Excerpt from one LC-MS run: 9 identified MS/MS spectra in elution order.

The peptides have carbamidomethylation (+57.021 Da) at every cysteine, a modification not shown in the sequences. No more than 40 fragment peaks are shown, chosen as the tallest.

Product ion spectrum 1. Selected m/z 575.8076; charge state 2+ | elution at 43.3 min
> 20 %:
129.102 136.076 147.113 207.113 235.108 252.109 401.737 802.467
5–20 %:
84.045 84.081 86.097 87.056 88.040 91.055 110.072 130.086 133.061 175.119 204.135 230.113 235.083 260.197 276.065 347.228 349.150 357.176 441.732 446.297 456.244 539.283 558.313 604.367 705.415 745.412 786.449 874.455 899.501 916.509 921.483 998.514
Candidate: YANPTSAVTVK, almost certain
Cleavages seen: 7 of 10; Species: Segatella baroniae
Marked peaks: 84.081 (imm(K-NH3)), 87.056 (imm(N)), 129.102 (y1-H2O), 130.086 (y1-NH3), 136.076 (imm(Y)), 147.113 (y1), 207.113 (a2), 235.108 (b2), 347.228 (y3), 349.150 (b3), 357.176 (internal PTSA), 401.737 (y8(2+)), 446.297 (y4), 456.244 (internal PTSAV), 604.367 (y6), 705.415 (y7), 802.467 (y8), 916.509 (y9)

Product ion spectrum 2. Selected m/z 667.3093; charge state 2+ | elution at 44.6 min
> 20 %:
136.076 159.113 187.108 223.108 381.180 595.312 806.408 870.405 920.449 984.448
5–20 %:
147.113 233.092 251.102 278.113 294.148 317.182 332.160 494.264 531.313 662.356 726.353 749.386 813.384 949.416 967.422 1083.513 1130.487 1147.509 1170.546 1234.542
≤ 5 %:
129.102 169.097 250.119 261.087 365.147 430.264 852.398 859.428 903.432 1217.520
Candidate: VSYNGSMTISM[Oxidation]K, almost certain
Cleavages seen: 11 of 11; Species: Segatella baroniae
Marked peaks: 129.102 (y1-H2O), 136.076 (imm(Y)), 147.113 (y1), 159.113 (a2), 169.097 (b2-H2O), 187.108 (b2), 223.108 (internal SY-CO), 233.092 (internal SY-H2O), 250.119 (internal YN-CO), 251.102 (internal SY), 278.113 (internal YN), 294.148 (y2), 317.182 (y3-CH4SO), 332.160 (b3-H2O), 365.147 (internal SYN), 381.180 (y3), 430.264 (y4-CH4SO), 494.264 (y4), 531.313 (y5-CH4SO), 595.312 (y5), 662.356 (y6-CH4SO), 726.353 (y6), 749.386 (y7-CH4SO), 806.408 (y8-CH4SO), 813.384 (y7), 852.398 (y8-H2O), 870.405 (y8), 920.449 (y9-CH4SO), 967.422 (y9-NH3), 984.448 (y9), 1083.513 (y10-CH4SO), 1130.487 (y10-NH3), 1147.509 (y10), 1170.546 (y11-CH4SO), 1217.520 (y11-NH3), 1234.542 (y11)

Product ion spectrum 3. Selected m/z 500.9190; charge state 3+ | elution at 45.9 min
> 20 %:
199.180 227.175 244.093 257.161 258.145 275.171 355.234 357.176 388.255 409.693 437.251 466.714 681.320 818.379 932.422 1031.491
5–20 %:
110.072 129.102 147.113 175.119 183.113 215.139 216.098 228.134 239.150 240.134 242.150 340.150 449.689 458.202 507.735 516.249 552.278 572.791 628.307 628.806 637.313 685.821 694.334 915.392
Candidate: INELVNHEDYVR, almost certain
Cleavages seen: 10 of 11; Species: Segatella baroniae
Marked peaks: 110.072 (imm(H)), 175.119 (y1), 216.098 (internal NE-CO), 228.134 (b2), 244.093 (internal NE), 257.161 (y2-NH3), 340.150 (b3-NH3), 357.176 (b3), 409.693 (y6(2+)), 437.251 (y3), 458.202 (y7-NH3(2+)), 466.714 (y7(2+)), 507.735 (y8-NH3(2+)), 516.249 (y8(2+)), 552.278 (y4), 572.791 (y9(2+)), 628.307 (y10-H2O(2+)), 628.806 (y10-H2O(2+) M+1), 637.313 (y10(2+)), 681.320 (y5), 685.821 (y11-NH3(2+)), 694.334 (y11(2+)), 818.379 (y6), 915.392 (y7-NH3), 932.422 (y7), 1031.491 (y8)

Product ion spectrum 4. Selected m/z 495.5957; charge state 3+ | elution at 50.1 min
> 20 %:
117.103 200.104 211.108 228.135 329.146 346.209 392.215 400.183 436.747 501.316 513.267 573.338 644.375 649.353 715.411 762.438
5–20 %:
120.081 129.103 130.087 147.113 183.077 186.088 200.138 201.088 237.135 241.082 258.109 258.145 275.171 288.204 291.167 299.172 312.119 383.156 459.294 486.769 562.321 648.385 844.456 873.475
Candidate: AQEAIQEAANIAQK, almost certain
Cleavages seen: 12 of 13; Species: Segatella baroniae
Marked peaks: 129.103 (y1-H2O), 130.087 (y1-NH3), 147.113 (y1), 183.077 (b2-NH3), 186.088 (internal AN), 200.104 (b2), 200.138 (internal NI-CO), 201.088 (internal EA), 228.135 (internal NI), 258.109 (internal QE), 258.145 (y2-NH3), 275.171 (y2), 299.172 (internal ANI), 312.119 (b3-NH3), 329.146 (b3), 346.209 (y3), 383.156 (b4-NH3), 400.183 (b4), 459.294 (y4), 513.267 (b5), 573.338 (y5), 644.375 (y6), 715.411 (y7), 844.456 (y8)

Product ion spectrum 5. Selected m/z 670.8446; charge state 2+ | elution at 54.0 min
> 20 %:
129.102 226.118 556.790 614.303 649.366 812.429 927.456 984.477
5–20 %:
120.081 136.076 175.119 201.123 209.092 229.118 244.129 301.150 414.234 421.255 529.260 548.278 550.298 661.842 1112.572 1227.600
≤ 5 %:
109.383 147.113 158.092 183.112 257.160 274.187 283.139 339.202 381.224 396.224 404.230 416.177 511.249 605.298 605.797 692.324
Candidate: LDKGDYVEFVR, almost certain
Cleavages seen: 10 of 10; Species: Segatella baroniae
Marked peaks: 120.081 (imm(F)), 136.076 (imm(Y)), 158.092 (y1-NH3), 175.119 (y1), 201.123 (a2), 229.118 (b2), 244.129 (internal DK), 257.160 (y2-NH3), 274.187 (y2), 301.150 (internal DKG), 339.202 (b3-H2O), 396.224 (b4-H2O), 404.230 (y3-NH3), 414.234 (b4), 416.177 (internal DKGD), 421.255 (y3), 511.249 (b5-H2O), 529.260 (b5), 548.278 (y9-NH3(2+)), 550.298 (y4), 556.790 (y9(2+)), 605.298 (y10-H2O(2+)), 605.797 (y10-H2O(2+) M+1), 614.303 (y10(2+)), 649.366 (y5), 661.842 (precursor-H2O(2+)), 692.324 (b6), 812.429 (y6), 927.456 (y7), 984.477 (y8), 1112.572 (y9), 1227.600 (y10)

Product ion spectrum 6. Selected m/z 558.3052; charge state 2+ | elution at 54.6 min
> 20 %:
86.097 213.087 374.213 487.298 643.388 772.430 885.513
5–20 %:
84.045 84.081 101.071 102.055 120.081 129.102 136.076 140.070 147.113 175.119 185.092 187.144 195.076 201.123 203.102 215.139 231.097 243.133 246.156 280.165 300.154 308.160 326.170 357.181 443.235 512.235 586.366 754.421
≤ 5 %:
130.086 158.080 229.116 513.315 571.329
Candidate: ETLEGVIQAR, almost certain
Cleavages seen: 8 of 9; Species: Segatella baroniae
Marked peaks: 84.045 (imm(E-H2O)), 86.097 (imm(L/I)), 101.071 (imm(Q)), 102.055 (a1), 175.119 (y1), 187.144 (internal TL-CO), 203.102 (a2), 213.087 (b2-H2O), 215.139 (internal TL), 231.097 (b2), 243.133 (internal LE), 246.156 (y2), 300.154 (internal LEG), 326.170 (b3-H2O), 374.213 (y3), 487.298 (y4), 512.235 (b5-H2O), 586.366 (y5), 643.388 (y6), 754.421 (y7-H2O), 772.430 (y7), 885.513 (y8)

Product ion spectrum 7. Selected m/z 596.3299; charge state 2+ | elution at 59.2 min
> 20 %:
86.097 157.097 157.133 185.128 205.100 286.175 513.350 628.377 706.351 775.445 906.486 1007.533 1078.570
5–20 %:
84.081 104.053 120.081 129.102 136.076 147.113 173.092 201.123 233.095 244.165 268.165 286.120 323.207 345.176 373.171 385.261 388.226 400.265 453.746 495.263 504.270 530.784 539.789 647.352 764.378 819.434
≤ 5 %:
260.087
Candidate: IATMFDLRPK, almost certain
Cleavages seen: 9 of 9; Species: Segatella baroniae
Marked peaks: 84.081 (imm(K-NH3)), 86.097 (imm(L/I)), 104.053 (imm(M)), 120.081 (imm(F)), 129.102 (y1-H2O), 147.113 (y1), 157.133 (a2), 173.092 (internal AT), 185.128 (b2), 205.100 (internal TM-CO), 233.095 (internal TM), 244.165 (y2), 268.165 (b3-H2O), 286.175 (b3), 388.226 (y6(2+)), 400.265 (y3), 453.746 (y7(2+)), 495.263 (y8-H2O(2+)), 504.270 (y8(2+)), 513.350 (y4), 530.784 (y9-H2O(2+)), 539.789 (y9(2+)), 628.377 (y5), 775.445 (y6), 906.486 (y7), 1007.533 (y8), 1078.570 (y9)

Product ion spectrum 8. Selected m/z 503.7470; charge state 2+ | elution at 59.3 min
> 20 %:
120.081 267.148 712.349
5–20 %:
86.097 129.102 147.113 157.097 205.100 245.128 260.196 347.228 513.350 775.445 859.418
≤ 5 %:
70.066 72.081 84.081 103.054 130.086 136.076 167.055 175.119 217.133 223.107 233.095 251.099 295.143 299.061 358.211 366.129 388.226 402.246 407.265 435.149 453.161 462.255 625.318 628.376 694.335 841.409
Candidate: FFSYDSLK, almost certain
Cleavages seen: 7 of 7; Species: Segatella baroniae
Marked peaks: 84.081 (imm(K-NH3)), 86.097 (imm(L/I)), 120.081 (imm(F)), 129.102 (y1-H2O), 130.086 (y1-NH3), 136.076 (imm(Y)), 147.113 (y1), 260.196 (y2), 267.148 (a2), 295.143 (b2), 347.228 (y3), 366.129 (internal SYD), 453.161 (internal SYDS), 462.255 (y4), 625.318 (y5), 694.335 (y6-H2O), 712.349 (y6), 841.409 (y7-H2O), 859.418 (y7)

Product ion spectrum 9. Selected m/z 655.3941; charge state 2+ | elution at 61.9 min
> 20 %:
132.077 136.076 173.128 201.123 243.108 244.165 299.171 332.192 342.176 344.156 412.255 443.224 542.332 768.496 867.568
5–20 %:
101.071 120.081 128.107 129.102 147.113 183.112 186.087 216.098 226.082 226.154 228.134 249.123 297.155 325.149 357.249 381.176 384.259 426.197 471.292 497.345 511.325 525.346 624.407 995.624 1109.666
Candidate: VTNQVILANLPK, almost certain
Cleavages seen: 9 of 11; Species: Segatella baroniae
Marked peaks: 101.071 (imm(Q)), 129.102 (y1-H2O), 147.113 (y1), 173.128 (a2), 183.112 (b2-H2O), 186.087 (internal AN), 201.123 (b2), 216.098 (internal TN), 226.154 (y2-H2O), 228.134 (internal QV), 243.108 (internal NQ), 244.165 (y2), 297.155 (b3-H2O), 299.171 (internal LAN), 342.176 (internal NQV), 344.156 (internal TNQ), 357.249 (y3), 412.255 (internal ILAN), 426.197 (b4-NH3), 443.224 (b4), 471.292 (y4), 542.332 (y5), 768.496 (y7), 867.568 (y8), 995.624 (y9), 1109.666 (y10)

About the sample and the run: Organism of origin: Segatella baroniae B14. Prevotella bryantii B14 was grown anaerobically with or without monensin (ethanol vehicle control) and sampled over 72 h for label-free proteomics. The design compares monensin-treated and control cultures across time points, with triplicate cultures. Conditions of this sample: strain: B14; material: cells; medium: M2-B. Digestion protease: trypsin. Instrument = Q Exactive HF; fragmentation = HCD.